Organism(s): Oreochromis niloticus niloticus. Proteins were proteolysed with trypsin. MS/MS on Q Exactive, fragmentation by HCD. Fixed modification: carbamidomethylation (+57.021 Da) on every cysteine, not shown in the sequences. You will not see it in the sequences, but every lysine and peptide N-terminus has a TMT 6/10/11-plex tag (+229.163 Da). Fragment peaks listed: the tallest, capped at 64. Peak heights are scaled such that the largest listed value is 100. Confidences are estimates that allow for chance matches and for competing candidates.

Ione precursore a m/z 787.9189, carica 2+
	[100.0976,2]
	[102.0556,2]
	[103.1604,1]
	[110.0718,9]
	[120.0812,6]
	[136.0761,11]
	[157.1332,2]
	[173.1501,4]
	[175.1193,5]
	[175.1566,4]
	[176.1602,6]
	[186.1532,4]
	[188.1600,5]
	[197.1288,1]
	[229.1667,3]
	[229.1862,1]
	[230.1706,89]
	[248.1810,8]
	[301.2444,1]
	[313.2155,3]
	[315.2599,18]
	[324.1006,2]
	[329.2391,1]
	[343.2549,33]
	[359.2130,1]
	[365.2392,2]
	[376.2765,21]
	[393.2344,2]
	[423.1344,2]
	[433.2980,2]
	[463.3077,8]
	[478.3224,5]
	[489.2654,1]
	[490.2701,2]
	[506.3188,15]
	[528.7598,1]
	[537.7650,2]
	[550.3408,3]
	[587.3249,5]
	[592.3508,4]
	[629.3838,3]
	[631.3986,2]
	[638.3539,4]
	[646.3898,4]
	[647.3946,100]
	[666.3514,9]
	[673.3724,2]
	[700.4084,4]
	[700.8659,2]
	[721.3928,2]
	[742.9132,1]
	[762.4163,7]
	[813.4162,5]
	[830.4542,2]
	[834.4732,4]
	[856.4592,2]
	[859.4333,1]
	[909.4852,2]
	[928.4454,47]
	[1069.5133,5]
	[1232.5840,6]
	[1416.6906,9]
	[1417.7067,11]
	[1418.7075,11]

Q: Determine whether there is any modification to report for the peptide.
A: Nope.

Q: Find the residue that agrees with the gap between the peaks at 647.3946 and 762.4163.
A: The separation is 115.0217, consistent with aspartate (D) at residue mass 115.0269.

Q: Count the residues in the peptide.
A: The peptide has 9 residues.

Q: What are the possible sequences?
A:
1. LYCFDPSSK - secure, 99%

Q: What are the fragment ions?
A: {"120.08": "immonium F", "136.08": "immonium Y", "230.17": "tag ion", "315.26": "a1+", "324.10": "int YC", "343.25": "b1+", "376.28": "y1+", "423.13": "int CFD", "463.31": "y2+", "478.32": "a2+", "506.32": "b2+", "550.34": "y3+", "629.38": "y4-H2O+", "638.35": "a3+", "647.39": "y4+", "666.35": "b3+", "762.42": "y5+", "813.42": "b4+", "909.49": "y6+", "928.45": "b5+", "1069.51": "y7+", "1232.58": "y8+"}

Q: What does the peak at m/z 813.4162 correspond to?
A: m/z 813.4162 is due to b4+, that is, the first 4 residues (LYCF), charge 1+.